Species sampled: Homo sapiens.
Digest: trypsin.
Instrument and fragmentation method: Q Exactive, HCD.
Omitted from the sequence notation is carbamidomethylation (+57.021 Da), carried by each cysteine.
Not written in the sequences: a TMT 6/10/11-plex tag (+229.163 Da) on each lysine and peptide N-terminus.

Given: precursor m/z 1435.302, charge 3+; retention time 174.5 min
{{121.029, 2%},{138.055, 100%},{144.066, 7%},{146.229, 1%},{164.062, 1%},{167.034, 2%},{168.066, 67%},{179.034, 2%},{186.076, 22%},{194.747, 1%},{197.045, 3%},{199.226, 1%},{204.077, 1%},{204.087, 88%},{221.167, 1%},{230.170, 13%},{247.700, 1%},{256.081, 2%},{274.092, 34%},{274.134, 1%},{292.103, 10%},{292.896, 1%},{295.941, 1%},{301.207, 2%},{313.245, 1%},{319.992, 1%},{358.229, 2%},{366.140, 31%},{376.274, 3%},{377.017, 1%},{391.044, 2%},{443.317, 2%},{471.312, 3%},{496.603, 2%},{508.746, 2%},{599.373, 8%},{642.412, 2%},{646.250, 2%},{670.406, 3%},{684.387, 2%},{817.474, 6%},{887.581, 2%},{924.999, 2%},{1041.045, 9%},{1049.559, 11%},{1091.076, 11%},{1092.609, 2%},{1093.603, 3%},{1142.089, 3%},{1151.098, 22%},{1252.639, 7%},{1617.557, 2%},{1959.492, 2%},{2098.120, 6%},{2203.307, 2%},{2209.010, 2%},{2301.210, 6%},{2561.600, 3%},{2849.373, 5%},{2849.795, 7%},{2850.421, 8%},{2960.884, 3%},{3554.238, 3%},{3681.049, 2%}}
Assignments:
| m/z | ion |
|---|---|
| 138.055 | ox HexNAc fragment |
| 144.066 | ox HexNAc fragment |
| 168.066 | ox HexNAc-2H2O |
| 186.076 | ox HexNAc-H2O |
| 204.087 | ox HexNAc |
| 230.170 | tag ion |
| 274.092 | ox NeuAc-H2O |
| 292.103 | ox NeuAc |
| 301.207 | b1 |
| 358.229 | b2 |
| 366.140 | ox HexHexNAc |
| 376.274 | y1 |
| 443.317 | a3 |
| 471.312 | b3 |
| 599.373 | b4 |
| 642.412 | a5 |
| 670.406 | b5 |
| 817.474 | b6 |
| 1049.559 | Y0++ |
| 1092.609 | b8 |
| 1151.098 | Y1++ |
| 1252.639 | Y2++ |
| 2098.120 | Y0 |
| 2301.210 | Y1 |
Peptide candidates:
- AGLQAFFQVQECN[Glycan:HexNAc4Hex5NeuAc2]K isolated at M+1: fairly confident, 90%
PTMs: an N-glycan of composition HexNAc4Hex5NeuAc2 on N13
Explained intensity: 81%
Backbone bonds with an ion: 8 of 13
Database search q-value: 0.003
Protein match: Ceruloplasmin (CP, P00450)
Organism: Homo sapiens
Order taken from the database: F7-Q8, V9-N13